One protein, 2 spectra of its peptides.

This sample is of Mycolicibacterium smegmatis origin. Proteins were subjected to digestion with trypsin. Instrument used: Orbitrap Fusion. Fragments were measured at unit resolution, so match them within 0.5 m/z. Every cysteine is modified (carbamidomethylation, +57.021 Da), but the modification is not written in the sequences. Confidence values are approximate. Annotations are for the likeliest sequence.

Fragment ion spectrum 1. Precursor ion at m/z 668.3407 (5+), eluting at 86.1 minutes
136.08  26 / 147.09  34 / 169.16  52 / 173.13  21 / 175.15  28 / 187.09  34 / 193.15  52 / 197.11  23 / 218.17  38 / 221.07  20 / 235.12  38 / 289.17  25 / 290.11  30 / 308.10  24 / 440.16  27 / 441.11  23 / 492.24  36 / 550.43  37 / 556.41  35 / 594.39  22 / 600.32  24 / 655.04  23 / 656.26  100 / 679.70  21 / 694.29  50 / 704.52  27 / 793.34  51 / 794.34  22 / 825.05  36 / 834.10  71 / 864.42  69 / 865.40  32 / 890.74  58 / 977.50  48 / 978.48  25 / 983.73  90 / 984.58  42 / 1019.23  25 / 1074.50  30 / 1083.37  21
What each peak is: 175.15 [y1], 492.24 [y3], 694.29 [y5], 793.34 [y6], 864.42 [y7], 977.50 [y8], 136.08 [b2^2+], 1074.50 [b10], 655.04 [b12^2+], 704.52 [b13^2+], 834.10 [b16^2+], 556.41 [b16^3+], 890.74 [b17^2+], 983.73 [b19^2+], 656.26 [b19^3+], 1019.23 [b20^2+], 679.70 [b20^3+], 1083.37 [b22^2+], 289.17 [y2-NH3], 794.34 [y6 isotope], 865.40 [y7 isotope], 978.48 [y8 isotope]
ID: LRHPDEPAGTPHVTSALADAAGPVIAVSDWMR
Conf.: 0.99
Competing matches: nothing close

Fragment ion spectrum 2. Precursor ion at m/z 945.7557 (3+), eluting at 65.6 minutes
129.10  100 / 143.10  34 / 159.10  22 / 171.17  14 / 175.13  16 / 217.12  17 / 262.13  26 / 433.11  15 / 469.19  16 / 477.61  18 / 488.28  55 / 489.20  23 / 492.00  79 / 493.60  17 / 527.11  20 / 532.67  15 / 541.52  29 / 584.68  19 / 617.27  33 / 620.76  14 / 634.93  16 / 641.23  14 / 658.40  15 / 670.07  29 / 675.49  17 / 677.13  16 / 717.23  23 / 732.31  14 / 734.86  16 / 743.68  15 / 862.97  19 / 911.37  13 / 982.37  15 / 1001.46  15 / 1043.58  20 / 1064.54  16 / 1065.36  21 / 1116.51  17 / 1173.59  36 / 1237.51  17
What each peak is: 175.13 [y1], 262.13 [y2], 488.28 [y4], 617.27 [y5], 732.31 [y6], 1065.36 [y9], 1237.51 [y11], 171.17 [b2], 717.23 [b7], 982.37 [b9], 492.00 [b9^2+], 541.52 [b10^2+], 670.07 [b12^2+], 743.68 [b13^2+], 1064.54 [b10-NH3], 1043.58 [b19-H2O^2+], 143.10 [a2], 159.10 [W immonium], 489.20 [y4 isotope]
ID: GIKDTSDQHVWAFLGDGEM[+15.9949]DEPESR
Conf.: 0.99
Competing matches: nothing close

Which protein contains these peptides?
Pyruvate dehydrogenase E1 component (aceE, A0R0B0).

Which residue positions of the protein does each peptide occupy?
GIKDTSDQHVWAFLGDGEMDEPESR (245-269), LRHPDEPAGTPHVTSALADAAGPVIAVSDWMR (812-843).

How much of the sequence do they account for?
They account for 57 of the protein's 929 residues (6%).